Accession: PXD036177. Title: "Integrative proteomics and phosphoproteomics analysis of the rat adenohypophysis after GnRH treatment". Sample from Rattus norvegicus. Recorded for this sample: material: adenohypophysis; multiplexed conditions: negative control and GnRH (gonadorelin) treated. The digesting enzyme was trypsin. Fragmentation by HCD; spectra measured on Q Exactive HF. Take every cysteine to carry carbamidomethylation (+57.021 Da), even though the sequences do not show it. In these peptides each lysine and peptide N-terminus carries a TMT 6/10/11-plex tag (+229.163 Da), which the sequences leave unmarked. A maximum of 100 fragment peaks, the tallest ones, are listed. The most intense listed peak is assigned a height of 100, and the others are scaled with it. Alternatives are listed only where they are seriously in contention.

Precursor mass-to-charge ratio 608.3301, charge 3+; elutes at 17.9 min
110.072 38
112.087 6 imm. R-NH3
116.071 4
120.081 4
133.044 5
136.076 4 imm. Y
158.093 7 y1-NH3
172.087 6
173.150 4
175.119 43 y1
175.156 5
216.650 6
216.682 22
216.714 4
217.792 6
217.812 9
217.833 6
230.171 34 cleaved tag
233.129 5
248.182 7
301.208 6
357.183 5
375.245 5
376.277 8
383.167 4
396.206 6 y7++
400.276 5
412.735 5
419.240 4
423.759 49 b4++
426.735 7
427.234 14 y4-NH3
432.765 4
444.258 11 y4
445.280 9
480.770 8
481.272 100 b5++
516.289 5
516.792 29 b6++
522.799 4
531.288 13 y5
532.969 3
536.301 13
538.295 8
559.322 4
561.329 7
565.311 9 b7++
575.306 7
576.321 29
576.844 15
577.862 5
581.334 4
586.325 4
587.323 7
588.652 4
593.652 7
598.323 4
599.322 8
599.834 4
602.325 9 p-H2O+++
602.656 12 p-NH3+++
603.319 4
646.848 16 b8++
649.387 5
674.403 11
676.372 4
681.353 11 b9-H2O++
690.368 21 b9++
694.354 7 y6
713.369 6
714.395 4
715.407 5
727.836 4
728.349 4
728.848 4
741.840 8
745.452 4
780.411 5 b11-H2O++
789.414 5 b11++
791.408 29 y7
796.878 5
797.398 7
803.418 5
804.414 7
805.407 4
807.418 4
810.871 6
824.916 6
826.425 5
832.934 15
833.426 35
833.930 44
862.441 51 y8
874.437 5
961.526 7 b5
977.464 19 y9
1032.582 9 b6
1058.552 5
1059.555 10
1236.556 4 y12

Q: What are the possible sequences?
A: KGSDDAPYSPTAR (0.99)

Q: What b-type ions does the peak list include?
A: b4, b5, b6, b7, b8, b9 and b11.

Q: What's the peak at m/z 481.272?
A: m/z 481.272 is assigned as b5++, that is, the first 5 residues (KGSDD), charge 2+.

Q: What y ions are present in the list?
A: y1, y4, y5, y6, y7, y8, y9 and y12.

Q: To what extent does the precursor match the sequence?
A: A theoretical m/z of 608.3282 puts the error at +3.2 ppm.